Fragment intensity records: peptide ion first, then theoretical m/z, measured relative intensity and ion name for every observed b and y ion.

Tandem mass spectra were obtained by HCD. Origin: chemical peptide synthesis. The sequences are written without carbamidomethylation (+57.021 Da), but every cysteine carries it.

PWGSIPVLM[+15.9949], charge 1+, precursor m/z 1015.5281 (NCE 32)
(166.053 60) "y1"
(279.137 380) "y2"
(284.139 190) "b2"
(341.161 190) "b3"
(378.206 30) "y3"
(428.193 300) "b4"
(475.258 999) "y4"
(541.277 160) "b5"
(588.343 50) "y5"
(638.330 20) "b6"
(737.398 50) "b7"
(850.482 20) "b8"

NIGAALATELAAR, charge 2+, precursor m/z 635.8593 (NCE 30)
(175.119 70) "y1"
(228.134 410) "b2"
(246.156 40) "y2"
(285.156 200) "b3"
(317.193 40) "y3"
(356.193 110) "b4"
(427.230 100) "b5"
(430.277 70) "y4"
(540.314 40) "b6"
(559.320 60) "y5"
(611.351 20) "b7"
(660.367 240) "y6"
(731.405 460) "y7"
(844.489 350) "y8"
(915.526 340) "y9"
(986.563 130) "y10"
(1025.563 20) "b11"
(1043.584 999) "y11"

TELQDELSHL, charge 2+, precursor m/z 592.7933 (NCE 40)
(132.102 50) "y1"
(231.098 999) "b2"
(269.161 809) "y2"
(344.182 40) "b3"
(356.193 460) "y3"
(357.177 80) "y6²⁺"
(469.277 130) "y4"
(598.320 80) "y5"
(713.346 210) "y6"
(841.405 110) "y7"
(954.489 140) "y8"

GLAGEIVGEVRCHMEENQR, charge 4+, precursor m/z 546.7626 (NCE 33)
(171.113 240) "b2"
(175.119 70) "y1"
(242.150 70) "b3"
(417.220 40) "y3"
(515.561 30) "y12³⁺"
(546.263 110) "y4"
(548.584 100) "y13³⁺"
(586.279 60) "y14³⁺"
(629.293 30) "y15³⁺"
(630.272 30) "y9²⁺"
(648.300 70) "y16³⁺"
(671.979 60) "y17³⁺"
(675.306 80) "y5"
(679.806 190) "y10²⁺"
(744.328 70) "y11²⁺"
(772.838 999) "y12²⁺"
(806.346 50) "y6"
(822.372 879) "y13²⁺"
(878.914 230) "y14²⁺"
(943.405 40) "y7"
(971.947 40) "y16²⁺"

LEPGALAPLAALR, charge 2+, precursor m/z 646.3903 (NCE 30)
(175.119 20) "y1"
(243.134 100) "b2"
(320.711 20) "y6²⁺"
(359.240 10) "y3"
(430.277 20) "y4"
(468.245 30) "b5"
(525.327 999) "y11²⁺"
(543.361 20) "y5"
(581.329 20) "b6"
(640.414 999) "y6"
(652.366 10) "b7"
(711.451 519) "y7"
(824.535 270) "y8"
(895.572 120) "y9"
(952.594 220) "y10"
(1049.647 320) "y11"

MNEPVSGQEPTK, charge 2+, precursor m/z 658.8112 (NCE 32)
(147.113 40) "y1"
(246.091 480) "b2"
(345.213 210) "y3"
(375.133 240) "b3"
(471.748 210) "y9²⁺"
(474.256 50) "y4"
(602.314 10) "y5"
(659.336 200) "y6"
(746.368 450) "y7"
(845.436 170) "y8"
(942.489 999) "y9"
(1071.532 120) "y10"
(1185.575 60) "y11"